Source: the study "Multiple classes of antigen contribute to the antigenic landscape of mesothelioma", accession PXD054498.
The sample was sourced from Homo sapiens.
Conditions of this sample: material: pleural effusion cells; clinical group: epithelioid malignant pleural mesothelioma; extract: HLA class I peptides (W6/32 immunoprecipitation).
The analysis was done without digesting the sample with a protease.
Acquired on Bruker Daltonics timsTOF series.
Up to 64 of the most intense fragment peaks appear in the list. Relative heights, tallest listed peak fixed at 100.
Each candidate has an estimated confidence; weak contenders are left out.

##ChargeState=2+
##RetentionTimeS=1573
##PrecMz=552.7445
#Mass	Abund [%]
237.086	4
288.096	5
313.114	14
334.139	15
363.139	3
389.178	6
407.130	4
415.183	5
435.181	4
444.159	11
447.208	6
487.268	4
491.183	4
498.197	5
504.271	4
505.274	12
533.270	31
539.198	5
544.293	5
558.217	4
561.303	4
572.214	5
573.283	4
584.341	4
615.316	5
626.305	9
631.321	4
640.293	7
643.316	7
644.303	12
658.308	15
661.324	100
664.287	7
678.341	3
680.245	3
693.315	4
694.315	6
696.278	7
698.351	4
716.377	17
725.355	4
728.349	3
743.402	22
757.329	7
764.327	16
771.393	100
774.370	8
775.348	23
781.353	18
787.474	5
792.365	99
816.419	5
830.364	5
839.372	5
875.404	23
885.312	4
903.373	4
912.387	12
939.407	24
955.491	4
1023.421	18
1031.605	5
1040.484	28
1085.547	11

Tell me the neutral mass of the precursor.
Applying (m/z − 1.00728) × 2 yields 1103.474 Da.

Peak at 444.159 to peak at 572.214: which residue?
The two peaks differ by 128.055; this matches glutamine (Q), residue mass 128.059.

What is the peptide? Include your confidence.
  KMSSVQMM[Oxidation]F: 99%

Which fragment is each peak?
313.11 (y_2), 444.16 (y_3), 505.27 (a_5), 533.27 (b_5), 572.21 (y_4), 643.32 (b_6-H2O), 644.30 (b_6-NH3), 661.32 (b_6), 694.32 (y_6-CH4SO), 774.37 (b_7-H2O), 775.35 (b_7-NH3), 781.35 (y_7-CH4SO), 792.37 (b_7), 875.40 (b_8-CH4SO), 912.39 (y_8-CH4SO), 939.41 (b_8)